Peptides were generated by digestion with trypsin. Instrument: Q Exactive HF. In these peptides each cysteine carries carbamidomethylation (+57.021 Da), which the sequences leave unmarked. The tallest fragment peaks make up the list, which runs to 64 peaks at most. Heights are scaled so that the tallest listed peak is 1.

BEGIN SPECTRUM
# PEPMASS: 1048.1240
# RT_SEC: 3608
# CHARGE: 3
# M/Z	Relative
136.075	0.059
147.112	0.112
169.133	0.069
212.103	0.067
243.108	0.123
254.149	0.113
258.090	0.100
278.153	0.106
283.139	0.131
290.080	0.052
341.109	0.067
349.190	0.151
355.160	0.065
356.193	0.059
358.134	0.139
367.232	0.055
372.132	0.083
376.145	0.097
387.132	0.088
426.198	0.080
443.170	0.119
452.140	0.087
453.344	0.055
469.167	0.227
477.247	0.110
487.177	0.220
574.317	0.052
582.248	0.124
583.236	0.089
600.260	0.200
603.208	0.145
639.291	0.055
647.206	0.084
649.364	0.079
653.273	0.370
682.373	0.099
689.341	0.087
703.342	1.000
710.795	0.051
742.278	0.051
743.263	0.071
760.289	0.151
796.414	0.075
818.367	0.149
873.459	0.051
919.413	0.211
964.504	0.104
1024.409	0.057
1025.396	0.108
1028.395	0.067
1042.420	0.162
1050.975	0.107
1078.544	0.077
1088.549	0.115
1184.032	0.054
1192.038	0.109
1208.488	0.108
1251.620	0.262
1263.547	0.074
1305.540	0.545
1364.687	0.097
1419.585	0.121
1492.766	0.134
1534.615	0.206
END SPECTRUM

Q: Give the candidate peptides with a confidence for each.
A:
- EDNQICPNAPVGLTVDNPCETDPEQAMK - good, 90%

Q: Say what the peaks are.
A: 147.112 [y1]; 278.153 [y2]; 349.190 [y3]; 477.247 [y4]; 703.342 [y6]; 818.367 [y7]; 919.413 [y8]; 1208.488 [y10]; 1305.540 [y11]; 653.273 [y11++]; 1419.585 [y12]; 1534.615 [y13]; 1050.975 [y19++]; 1192.038 [y22++]; 487.177 [b4]; 600.260 [b5]; 760.289 [b6]; 1042.420 [b9]; 1263.547 [y23-NH3++]; 341.109 [b3-H2O]; 469.167 [b4-H2O]; 582.248 [b5-H2O]; 583.236 [b5-NH3]; 742.278 [b6-H2O]; 743.263 [b6-NH3]; 1024.409 [b9-H2O]; 1025.396 [b9-NH3]; 212.103 [int. PN]; 243.108 [int. NQ]; 254.149 [int. PVG]; 258.090 [int. CP]; 283.139 [int. PNA]; 290.080 [int. CE]; 355.160 [int. PEQ]; 356.193 [int. NQI]; 358.134 [int. DNQ]; 367.232 [int. PVGL]; 372.132 [int. CPN]; 387.132 [int. PCE]; 426.198 [int. VDNP]; 443.170 [int. CPNA]; 603.208 [int. PCETD]

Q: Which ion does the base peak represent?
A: The m/z 703.342 peak is y6, meaning the last 6 residues (PEQAMK), charge 1+.

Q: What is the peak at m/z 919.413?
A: The ion at m/z 919.413 is y8, corresponding to the last 8 residues (TDPEQAMK), charge 1+.

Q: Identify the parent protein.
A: Cell wall protein IFF6-like (LOC116299667, A0A6P8IAK3, Actinia tenebrosa), residues 1152 to 1179.